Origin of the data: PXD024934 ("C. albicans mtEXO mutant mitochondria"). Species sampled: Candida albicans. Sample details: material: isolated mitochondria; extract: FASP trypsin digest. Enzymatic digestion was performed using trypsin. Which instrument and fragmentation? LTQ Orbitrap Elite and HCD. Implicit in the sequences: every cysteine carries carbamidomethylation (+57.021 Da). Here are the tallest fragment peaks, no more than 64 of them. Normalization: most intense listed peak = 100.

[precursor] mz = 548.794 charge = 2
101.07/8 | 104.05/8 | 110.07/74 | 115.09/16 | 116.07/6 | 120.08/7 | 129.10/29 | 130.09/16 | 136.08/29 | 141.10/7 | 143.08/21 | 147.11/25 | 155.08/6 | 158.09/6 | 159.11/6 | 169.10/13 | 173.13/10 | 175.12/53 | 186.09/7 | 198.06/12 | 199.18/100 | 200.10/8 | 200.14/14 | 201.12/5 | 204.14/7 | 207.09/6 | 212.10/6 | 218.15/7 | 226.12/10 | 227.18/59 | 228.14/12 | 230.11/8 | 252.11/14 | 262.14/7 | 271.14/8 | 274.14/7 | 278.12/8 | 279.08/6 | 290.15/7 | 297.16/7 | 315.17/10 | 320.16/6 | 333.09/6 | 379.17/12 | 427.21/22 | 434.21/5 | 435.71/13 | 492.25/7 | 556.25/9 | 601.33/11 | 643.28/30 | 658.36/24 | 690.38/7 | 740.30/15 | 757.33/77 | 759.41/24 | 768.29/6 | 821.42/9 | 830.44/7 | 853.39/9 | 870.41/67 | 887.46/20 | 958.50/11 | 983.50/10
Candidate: LLINSEHDR, probability 90%
PTMs: none; Molecular formula: C46H77N15O16; Intensity explained: 56%; Cleavages seen: 8 of 8; Order taken from the database: none
Peak assignments: 110.07 = immonium H, 158.09 = y(1)-NH3+, 175.12 = y(1)+, 199.18 = a(2)+, 200.14 = int. IN-CO, 227.18 = b(2)+, 228.14 = int. IN, 290.15 = y(2)+, 297.16 = int. INS-H2O, 315.17 = int. INS, 379.17 = y(6)++, 427.21 = y(3)+, 435.71 = y(7)++, 492.25 = y(8)++, 556.25 = y(4)+, 643.28 = y(5)+, 740.30 = y(6)-NH3+, 757.33 = y(6)+, 853.39 = y(7)-NH3+, 870.41 = y(7)+, 983.50 = y(8)+